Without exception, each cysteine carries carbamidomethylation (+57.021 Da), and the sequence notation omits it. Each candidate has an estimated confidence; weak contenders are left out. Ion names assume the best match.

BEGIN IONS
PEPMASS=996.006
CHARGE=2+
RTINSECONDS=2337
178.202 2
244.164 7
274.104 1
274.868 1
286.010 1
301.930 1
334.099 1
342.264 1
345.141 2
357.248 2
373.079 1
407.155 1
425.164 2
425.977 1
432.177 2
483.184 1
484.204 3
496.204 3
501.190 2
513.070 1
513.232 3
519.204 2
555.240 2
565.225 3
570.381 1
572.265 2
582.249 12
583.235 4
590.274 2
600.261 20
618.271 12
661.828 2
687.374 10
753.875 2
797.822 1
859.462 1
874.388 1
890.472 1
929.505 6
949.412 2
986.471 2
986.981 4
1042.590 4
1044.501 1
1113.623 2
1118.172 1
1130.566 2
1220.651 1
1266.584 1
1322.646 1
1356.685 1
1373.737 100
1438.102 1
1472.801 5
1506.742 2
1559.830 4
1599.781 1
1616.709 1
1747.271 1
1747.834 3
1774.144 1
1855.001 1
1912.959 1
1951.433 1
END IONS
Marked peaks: 244.164: y2 +PK, 357.248: y3 +L, 929.505: y9, 1042.590: y10 +L, 1113.623: y11 +A, 1373.737: y13 +PY, 687.374: y13++, 1472.801: y14 +V, 1559.830: y15 +S, 859.462: y17++ +AS, 274.104: b3 +GSE, 345.141: b4 +A, 432.177: b5 +S, 519.204: b6 +S, 618.271: b7 +V, 949.412: b10 +PYA, 1747.834: b18, 501.190: b6-H2O, 600.261: b7-H2O, 1044.501: b11-H2O, 590.274: a7
Top hit: GSEASSVPYALNQGTTALPK (confidence 0.99)
Formula: C86H139N23O31; Theoretical neutral mass: 1990.0007 Da; Share of listed intensity explained: 70%; Bonds covered: 10 of 19; Neutral mass: 1989.997 Da; Order not shown by the fragments: G1-E3, P8-Y9, N12-A17, P19-K20

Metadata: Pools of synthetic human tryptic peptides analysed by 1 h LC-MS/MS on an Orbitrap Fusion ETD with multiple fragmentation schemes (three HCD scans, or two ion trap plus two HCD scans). The sample: run type: standard. Frag. method: HCD. These are synthetic peptides, not a digest.